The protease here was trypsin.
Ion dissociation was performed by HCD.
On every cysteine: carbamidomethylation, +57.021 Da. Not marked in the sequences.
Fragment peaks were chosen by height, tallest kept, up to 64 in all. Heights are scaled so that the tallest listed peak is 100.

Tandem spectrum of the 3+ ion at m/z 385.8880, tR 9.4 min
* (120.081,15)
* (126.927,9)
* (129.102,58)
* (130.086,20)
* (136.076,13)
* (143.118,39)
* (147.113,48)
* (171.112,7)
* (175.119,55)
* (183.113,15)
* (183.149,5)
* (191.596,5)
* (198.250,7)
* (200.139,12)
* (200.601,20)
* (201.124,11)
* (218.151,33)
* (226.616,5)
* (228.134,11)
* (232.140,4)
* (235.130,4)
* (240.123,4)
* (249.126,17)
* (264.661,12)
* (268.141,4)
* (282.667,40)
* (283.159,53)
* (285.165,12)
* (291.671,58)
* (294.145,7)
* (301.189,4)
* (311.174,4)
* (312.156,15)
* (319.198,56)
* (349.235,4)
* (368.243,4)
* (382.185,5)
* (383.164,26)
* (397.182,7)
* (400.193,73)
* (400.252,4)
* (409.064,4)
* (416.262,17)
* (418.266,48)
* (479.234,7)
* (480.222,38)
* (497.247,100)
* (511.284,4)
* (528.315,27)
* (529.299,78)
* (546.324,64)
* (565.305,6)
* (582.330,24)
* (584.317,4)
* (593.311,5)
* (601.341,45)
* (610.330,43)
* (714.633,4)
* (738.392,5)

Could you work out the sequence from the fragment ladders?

For precursor m/z 385.8880 and charge 3+: neutral mass 1154.642 Da.

y ladder, starting at 19.018 for water plus a proton, read from the C-terminus:
y1 147.113: +128.095 = K
y2 218.151: +71.038 = A
y3 319.198: +101.047 = T
y4 418.266: +99.068 = V
y5 546.324: +128.058 = Q
Taking the last y ion from MH+ leaves 609.33 = residues not identified by this step

Beginning at a proton (1.007), read the b ions from the N-terminus:
b2 285.165: +284.158 = possibly Q + R (order not shown)
b3 400.193: +115.028 = D
b4 497.247: +97.054 = P
b5 610.330: +113.083 = L/I
b6 738.392: +128.062 = Q

These steps get as far as <gap 284.158>DPLQVTAK, leaving the gaps open. L is written for L/I.

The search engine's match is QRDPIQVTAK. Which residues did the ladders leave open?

284.158 = QR (calculated 284.160)
Whole peptide: calculated 1154.641 Da, measured 1154.642.

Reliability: 99%
Ion assignments:
| m/z | ion |
|---|---|
| 129.10 | y1-H2O+ |
| 130.09 | y1-NH3+ |
| 147.11 | y1+ |
| 191.60 | b3-H2O++ |
| 200.14 | y2-H2O+ |
| 200.60 | b3++ |
| 201.12 | y2-NH3+ |
| 218.15 | y2+ |
| 228.13 | int(QV) |
| 240.12 | b4-H2O++ |
| 249.13 | b4++ |
| 264.66 | y5-H2O++ |
| 268.14 | b2-NH3+ |
| 285.17 | b2+ |
| 301.19 | y3-H2O+ |
| 319.20 | y3+ |
| 382.19 | b3-H2O+ |
| 383.16 | b3-NH3+ |
| 400.19 | b3+ |
| 400.25 | y4-H2O+ |
| 418.27 | y4+ |
| 479.23 | b4-H2O+ |
| 480.22 | b4-NH3+ |
| 497.25 | b4+ |
| 528.32 | y5-H2O+ |
| 529.30 | y5-NH3+ |
| 546.32 | y5+ |
| 593.31 | b5-NH3+ |
| 610.33 | b5+ |
| 738.39 | b6+ |